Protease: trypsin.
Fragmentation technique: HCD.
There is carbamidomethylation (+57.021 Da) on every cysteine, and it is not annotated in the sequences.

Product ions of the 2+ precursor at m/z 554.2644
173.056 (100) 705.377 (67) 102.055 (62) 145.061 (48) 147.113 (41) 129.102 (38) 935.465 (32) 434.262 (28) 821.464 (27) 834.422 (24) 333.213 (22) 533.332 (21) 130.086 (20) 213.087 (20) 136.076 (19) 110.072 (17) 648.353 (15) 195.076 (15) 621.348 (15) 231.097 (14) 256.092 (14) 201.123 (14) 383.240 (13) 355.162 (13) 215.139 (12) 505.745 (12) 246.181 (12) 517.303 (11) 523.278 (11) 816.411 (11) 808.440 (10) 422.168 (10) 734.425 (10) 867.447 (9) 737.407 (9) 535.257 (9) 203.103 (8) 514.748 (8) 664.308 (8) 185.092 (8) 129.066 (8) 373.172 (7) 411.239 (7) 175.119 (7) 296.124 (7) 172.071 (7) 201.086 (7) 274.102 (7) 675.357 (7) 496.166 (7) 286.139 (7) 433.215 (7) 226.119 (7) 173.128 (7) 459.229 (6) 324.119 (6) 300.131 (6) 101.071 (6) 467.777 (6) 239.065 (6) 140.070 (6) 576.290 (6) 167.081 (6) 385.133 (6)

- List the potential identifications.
  (carb)-ETEGDVTSVK (firm, 99%)

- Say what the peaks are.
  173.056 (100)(b1) 705.377 (67)(y7) 102.055 (62)(E immonium) 145.061 (48)(a1) 147.113 (41)(y1) 129.102 (38)(y1-H2O) 935.465 (32)(y9) 434.262 (28)(y4) 821.464 (27)(none) 834.422 (24)(y8) 333.213 (22)(y3) 533.332 (21)(y5) 130.086 (20)(y1-NH3) 213.087 (20)(internal-TE-H2O) 136.076 (19)(none) 110.072 (17)(none) 648.353 (15)(y6) 195.076 (15)(none) 621.348 (15)(none) 231.097 (14)(internal-TE) 256.092 (14)(b2-H2O) 201.123 (14)(internal-VT) 383.240 (13)(none) 355.162 (13)(none) 215.139 (12)(none) 505.745 (12)(none) 246.181 (12)(y2) 517.303 (11)(none) 523.278 (11)(none) 816.411 (11)(y8-H2O) 808.440 (10)(none) 422.168 (10)(none) 734.425 (10)(none) 867.447 (9)(none) 737.407 (9)(none) 535.257 (9)(none) 203.103 (8)(internal-TE-CO) 514.748 (8)(none) 664.308 (8)(none) 185.092 (8)(none) 129.066 (8)(none) 373.172 (7)(internal-GDVT) 411.239 (7)(none) 175.119 (7)(none) 296.124 (7)(none) 172.071 (7)(none) 201.086 (7)(none) 274.102 (7)(b2) 675.357 (7)(none) 496.166 (7)(none) 286.139 (7)(none) 433.215 (7)(none) 226.119 (7)(none) 173.128 (7)(internal-VT-CO) 459.229 (6)(y9-H2O++) 324.119 (6)(none) 300.131 (6)(none) 101.071 (6)(none) 467.777 (6)(none) 239.065 (6)(none) 140.070 (6)(none) 576.290 (6)(none) 167.081 (6)(none) 385.133 (6)(b3-H2O)

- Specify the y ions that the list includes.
  y1, y2, y3, y4, y5, y6, y7, y8 and y9.

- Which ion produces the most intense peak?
  What appears at m/z 173.056 is b1, namely the first residue (E), charge 1+.

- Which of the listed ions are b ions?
  b1 and b2.